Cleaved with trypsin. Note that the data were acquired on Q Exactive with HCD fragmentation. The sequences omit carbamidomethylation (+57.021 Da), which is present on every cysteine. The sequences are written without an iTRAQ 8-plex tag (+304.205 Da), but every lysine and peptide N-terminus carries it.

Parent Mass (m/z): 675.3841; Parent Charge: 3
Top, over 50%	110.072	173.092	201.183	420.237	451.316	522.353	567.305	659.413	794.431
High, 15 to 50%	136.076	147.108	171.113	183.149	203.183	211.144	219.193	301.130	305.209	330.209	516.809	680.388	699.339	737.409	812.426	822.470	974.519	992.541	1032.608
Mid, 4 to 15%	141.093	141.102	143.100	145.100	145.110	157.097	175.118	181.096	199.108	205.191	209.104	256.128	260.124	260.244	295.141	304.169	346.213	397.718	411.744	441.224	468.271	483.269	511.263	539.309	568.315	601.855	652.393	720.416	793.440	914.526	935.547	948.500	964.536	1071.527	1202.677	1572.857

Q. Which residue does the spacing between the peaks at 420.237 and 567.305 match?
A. The residue mass of phenylalanine (F) is 147.068, which matches the gap of 147.068.

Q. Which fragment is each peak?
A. 451.32 [y1 +K] | 522.35 [y2 +A] | 659.41 [y3 +H] | 330.21 [y3^2] | 822.47 [y4 +Y] | 411.74 [y4^2] | 1032.61 [y6 +PL] | 516.81 [y6^2] | 420.24 [b1 +D] | 567.31 [b2 +F] | 680.39 [b3 +I] | 737.41 [b4 +G] | 794.43 [b5 +G] | 720.42 [y11-H2O^2] | 974.52 [b7-H2O] | 539.31 [a2] | 652.39 [a3] | 171.11 [internal-IG] | 181.10 [internal-PT-H2O] | 183.15 [internal-PL-CO] | 199.11 [internal-PT] | 209.10 [internal-HA] | 211.14 [internal-PL] | 256.13 [internal-GPT] | 301.13 [internal-YH] | 511.26 [internal-PLYH] | 110.07 [immonium H] | 136.08 [immonium Y] | 305.21 [whole tag]

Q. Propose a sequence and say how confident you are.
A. DFIGGPTPLYHAK [very strong, 99%]

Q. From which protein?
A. Tryptophan synthase (PCOR1329_LOCUS27605, A0ABN9S913, Prorocentrum cordatum), residues 360 to 372.

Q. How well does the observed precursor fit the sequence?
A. With a calculated m/z of 675.3857, the error comes to -2.3 ppm.